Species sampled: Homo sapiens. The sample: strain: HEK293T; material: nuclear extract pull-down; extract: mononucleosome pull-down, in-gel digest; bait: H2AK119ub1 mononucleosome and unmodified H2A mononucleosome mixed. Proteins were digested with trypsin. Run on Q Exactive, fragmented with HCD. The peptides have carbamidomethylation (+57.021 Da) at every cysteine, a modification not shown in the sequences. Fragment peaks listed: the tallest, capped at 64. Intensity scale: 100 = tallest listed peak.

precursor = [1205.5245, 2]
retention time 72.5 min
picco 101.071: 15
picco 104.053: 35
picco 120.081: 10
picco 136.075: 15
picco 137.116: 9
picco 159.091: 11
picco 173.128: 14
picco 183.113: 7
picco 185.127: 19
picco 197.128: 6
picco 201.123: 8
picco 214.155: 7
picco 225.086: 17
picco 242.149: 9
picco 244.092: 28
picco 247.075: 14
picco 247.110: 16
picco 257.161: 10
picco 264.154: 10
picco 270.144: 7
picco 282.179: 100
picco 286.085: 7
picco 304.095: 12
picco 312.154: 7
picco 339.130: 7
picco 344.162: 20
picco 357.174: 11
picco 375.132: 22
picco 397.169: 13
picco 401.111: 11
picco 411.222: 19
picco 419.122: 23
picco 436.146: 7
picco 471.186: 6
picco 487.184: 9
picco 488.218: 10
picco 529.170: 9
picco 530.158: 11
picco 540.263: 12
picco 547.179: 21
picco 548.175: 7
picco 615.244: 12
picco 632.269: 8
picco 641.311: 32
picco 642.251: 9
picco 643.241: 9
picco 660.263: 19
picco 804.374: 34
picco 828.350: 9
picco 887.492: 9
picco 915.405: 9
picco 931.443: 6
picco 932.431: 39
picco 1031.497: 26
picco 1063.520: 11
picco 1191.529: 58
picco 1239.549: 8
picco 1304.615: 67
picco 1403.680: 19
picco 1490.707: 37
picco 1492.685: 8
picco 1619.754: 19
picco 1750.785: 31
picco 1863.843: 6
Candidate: GDMDQIMESVLCVQYTEEPR[Label:13C(6)15N(4)]
Confidence in the match: 0.90
PTMs: a heavy SILAC label on R20 | Chemical formula: C93[13C]6H158N22[15N]4O37S3 | Precursor error: -7.5 ppm | Intensity explained: 75% | Cleavages seen: 17 of 19 | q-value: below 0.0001 | Protein: DnaJ homolog subfamily C member 9 (DNAJC9, Q8WXX5) | Protein positions: 139-158
Ion assignments:
ion	m/z
y1+	185.127
y2+	282.179
y3+	411.222
y4+	540.263
y5+	641.311
y6+	804.374
y7+	932.431
y8+	1031.497
y9+	1191.529
y10+	1304.615
y11+	1403.680
y12+	1490.707
y13+	1619.754
y14+	1750.785
b3+	304.095
b4+	419.122
b5+	547.179
b6+	660.263
y7-NH3+	915.405
b3-H2O+	286.085
b4-H2O+	401.111
b5-H2O+	529.170
b5-NH3+	530.158
b6-H2O+	642.251
b6-NH3+	643.241
a6+	632.269
int. QI-CO	214.155
int. QI	242.149
int. DQ	244.092
int. DM	247.075
int. DQI	357.174
int. MDQ	375.132
int. MDQI	488.218
imm. Q	101.071
imm. M	104.053
imm. Y	136.075